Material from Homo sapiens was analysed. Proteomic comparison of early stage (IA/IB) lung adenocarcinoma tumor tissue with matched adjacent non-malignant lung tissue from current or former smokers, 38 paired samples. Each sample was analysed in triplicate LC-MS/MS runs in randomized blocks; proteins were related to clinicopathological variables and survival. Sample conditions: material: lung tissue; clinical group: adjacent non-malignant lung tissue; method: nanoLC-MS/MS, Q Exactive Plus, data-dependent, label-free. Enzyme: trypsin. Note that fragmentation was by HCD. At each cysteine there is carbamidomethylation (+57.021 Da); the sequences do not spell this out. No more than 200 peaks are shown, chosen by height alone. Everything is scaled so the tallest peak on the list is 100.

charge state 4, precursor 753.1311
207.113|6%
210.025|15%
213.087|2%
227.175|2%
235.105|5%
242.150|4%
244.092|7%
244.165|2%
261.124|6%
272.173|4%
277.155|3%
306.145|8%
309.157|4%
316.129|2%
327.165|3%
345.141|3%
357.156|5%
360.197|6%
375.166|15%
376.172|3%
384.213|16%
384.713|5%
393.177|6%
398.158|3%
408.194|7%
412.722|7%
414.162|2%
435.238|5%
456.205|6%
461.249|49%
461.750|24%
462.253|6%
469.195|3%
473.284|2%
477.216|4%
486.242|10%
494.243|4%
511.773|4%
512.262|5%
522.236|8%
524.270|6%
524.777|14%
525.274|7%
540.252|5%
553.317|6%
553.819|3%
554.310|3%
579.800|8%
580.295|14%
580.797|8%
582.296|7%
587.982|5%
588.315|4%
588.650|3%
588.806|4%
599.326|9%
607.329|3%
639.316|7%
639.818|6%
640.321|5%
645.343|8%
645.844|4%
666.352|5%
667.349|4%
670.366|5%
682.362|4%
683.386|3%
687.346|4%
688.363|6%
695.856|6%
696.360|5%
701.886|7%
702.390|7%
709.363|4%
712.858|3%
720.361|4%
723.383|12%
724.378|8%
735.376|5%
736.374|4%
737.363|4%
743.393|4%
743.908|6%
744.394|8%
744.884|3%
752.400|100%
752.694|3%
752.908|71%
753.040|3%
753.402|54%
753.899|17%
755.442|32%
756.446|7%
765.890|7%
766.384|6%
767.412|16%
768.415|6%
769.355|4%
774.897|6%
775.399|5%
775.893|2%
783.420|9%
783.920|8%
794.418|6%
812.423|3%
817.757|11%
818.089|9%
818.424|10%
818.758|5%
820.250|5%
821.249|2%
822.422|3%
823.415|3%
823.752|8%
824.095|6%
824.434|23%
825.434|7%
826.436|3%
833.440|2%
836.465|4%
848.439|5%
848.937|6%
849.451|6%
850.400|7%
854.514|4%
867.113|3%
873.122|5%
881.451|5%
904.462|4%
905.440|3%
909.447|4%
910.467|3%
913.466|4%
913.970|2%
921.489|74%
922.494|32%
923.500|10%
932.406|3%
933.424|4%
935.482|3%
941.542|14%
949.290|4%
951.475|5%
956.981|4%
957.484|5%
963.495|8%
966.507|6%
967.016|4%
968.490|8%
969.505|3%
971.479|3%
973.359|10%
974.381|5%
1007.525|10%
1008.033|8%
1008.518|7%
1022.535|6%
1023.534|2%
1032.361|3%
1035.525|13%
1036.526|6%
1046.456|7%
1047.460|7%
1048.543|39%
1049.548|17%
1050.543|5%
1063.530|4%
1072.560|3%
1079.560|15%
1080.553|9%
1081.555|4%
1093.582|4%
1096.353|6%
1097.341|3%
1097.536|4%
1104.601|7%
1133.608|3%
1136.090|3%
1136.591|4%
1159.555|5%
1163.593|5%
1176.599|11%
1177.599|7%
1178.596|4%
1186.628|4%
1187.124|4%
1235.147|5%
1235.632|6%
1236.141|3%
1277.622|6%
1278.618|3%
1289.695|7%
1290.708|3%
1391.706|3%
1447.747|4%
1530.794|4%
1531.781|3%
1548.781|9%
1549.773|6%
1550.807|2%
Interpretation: TGFSFPTQEPRPQTQNLGTPGPALSHSR isolated at M+1 0.90
Explained intensity: 29%; Bond coverage: 15 of 27; Organism: Homo sapiens; Observed mass: 3008.495 Da (M+1 peak); Residues whose order the peaks leave open: T1-F3, Q8-E9, P10-Q13, T14-L17, S25-R28
Fragment matches: y4 486.24; y5 599.33; y6 670.37; y7 767.41; y7++ 384.21; y8 824.43; y8++ 412.72; y9 921.49; y9++ 461.25; y10 1022.54; y10++ 511.77; y11 1079.56; y19++ 1007.53; y21++ 1136.09; y22++ 1186.63; y23++ 1235.15; y23+++ 823.75; b3 306.15; b4 393.18; b5 540.25; b13++ 737.36; y5-NH3 582.30; y9-NH3 904.46; y13-NH3++ 645.34; y14-NH3++ 709.36; y16-H2O++ 823.42; y20-NH3++ 1063.53; b4-H2O 375.17; b5-H2O 522.24; int. PTQ-H2O 309.16; int. PTQ 327.17; b4-H2O iso1 376.17; y7++ iso1 384.71; y9++ iso1 461.75; y9++ iso2 462.25; y13-NH3++ iso1 645.84; y7 iso1 768.42; y8 iso1 825.43; y8 iso2 826.44; y9 iso1 922.49; y9 iso2 923.50; y19++ iso1 1008.03; y10 iso1 1023.53; y21++ iso1 1136.59; y22++ iso1 1187.12
Probably mixed in: GGETSEMYLIQPDSSVKPYR [z=3] - b3 244.09; b4 345.14; y3 435.24; y7 836.47; y9 1048.54; y10 1176.60